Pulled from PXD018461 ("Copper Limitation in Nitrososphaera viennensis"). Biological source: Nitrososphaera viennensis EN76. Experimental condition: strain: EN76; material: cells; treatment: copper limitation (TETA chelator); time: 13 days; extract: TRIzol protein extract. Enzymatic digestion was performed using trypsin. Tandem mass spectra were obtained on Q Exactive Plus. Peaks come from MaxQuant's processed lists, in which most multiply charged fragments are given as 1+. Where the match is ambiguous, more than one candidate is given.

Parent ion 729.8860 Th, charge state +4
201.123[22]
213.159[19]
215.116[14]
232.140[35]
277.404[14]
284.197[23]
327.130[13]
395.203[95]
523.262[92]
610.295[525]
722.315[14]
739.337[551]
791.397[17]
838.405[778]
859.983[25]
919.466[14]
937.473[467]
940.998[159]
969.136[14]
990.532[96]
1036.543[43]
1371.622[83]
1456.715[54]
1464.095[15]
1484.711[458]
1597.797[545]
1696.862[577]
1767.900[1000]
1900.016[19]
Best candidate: VLDGHDVYRSDNLIVALVVVESQYGR
Reliability: firm
Modifications: none | Molecular formula: C129H206N36O41 | Monoisotopic mass: 2915.5141 Da | Error: +0.3 ppm | Intensity explained: 98% | Protein match: Uncharacterized protein (NVIE_020700, A0A060HME5) | Protein positions: 14-39 | Species: Nitrososphaera viennensis | Precursor neutral mass: 2915.515 Da | Stretches of unproven order: V1-L2, D3-N12, G25-R26
Fragment assignments: 1767.900 [b16+], 838.405 [y7+], 1696.862 [b15+], 739.337 [y6+], 1597.797 [b14+], 610.295 [y5+], 937.473 [y8+], 1484.711 [b13+], 940.998 [b17++], 990.532 [b18++], 395.203 [y3+], 523.262 [y4+], 1371.622 [b12+], 1456.715 [a13+], 1036.543 [y9+], 232.140 [y2+], 284.197 [int. IVA], 213.159 [b2+], 215.116 [y2-NH3+], 919.466 [y8-H2O+], 722.315 [y6-NH3+]